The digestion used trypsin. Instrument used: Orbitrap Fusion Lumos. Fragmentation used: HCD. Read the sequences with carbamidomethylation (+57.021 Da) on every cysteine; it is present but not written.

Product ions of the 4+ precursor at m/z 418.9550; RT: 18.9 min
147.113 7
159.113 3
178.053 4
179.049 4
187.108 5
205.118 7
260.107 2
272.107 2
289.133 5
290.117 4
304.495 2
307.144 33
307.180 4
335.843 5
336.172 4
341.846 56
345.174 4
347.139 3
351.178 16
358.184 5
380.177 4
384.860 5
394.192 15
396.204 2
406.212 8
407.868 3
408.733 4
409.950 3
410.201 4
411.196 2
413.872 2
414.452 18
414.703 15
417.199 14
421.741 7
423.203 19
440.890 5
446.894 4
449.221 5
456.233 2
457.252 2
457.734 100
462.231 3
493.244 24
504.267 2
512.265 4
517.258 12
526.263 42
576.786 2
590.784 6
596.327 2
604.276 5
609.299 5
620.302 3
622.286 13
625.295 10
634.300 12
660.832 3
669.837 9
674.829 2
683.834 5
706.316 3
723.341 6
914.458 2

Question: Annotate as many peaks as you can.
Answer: 147.113 is y1 +K; 307.144 is y2 +C; 406.212 is y3 +V; 493.244 is y4 +S; 622.286 is y5 +E; 380.177 is y6^2 +H; 358.184 is b3 +RSN; 457.252 is b4 +V; 307.180 is b5^2 +R; 914.458 is b7 +WD; 457.734 is b7^2; 526.263 is b8^2 +H; 351.178 is b8^3; 590.784 is b9^2 +E; 394.192 is b9^3; 634.300 is b10^2 +S; 423.203 is b10^3; 683.834 is b11^2 +V; 289.133 is y2-18; 290.117 is y2-17; 604.276 is y5-18; 596.327 is b5-17; 449.221 is b7-17^2; 517.258 is b8-18^2; 625.295 is b10-18^2; 674.829 is b11-18^2; 414.452 is prec-18^4; 414.703 is prec-17^4; 159.113 is internal SV-28; 187.108 is internal SV; 260.107 is internal VC; 347.139 is internal SVC

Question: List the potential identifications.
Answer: RSNVRWDHESVCK (almost certain)

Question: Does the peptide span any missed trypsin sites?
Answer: Count: 2. Location: after R1 and R5.

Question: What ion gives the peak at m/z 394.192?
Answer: m/z 394.192 represents b9^3, namely the first 9 residues (RSNVRWDHE), charge 3+.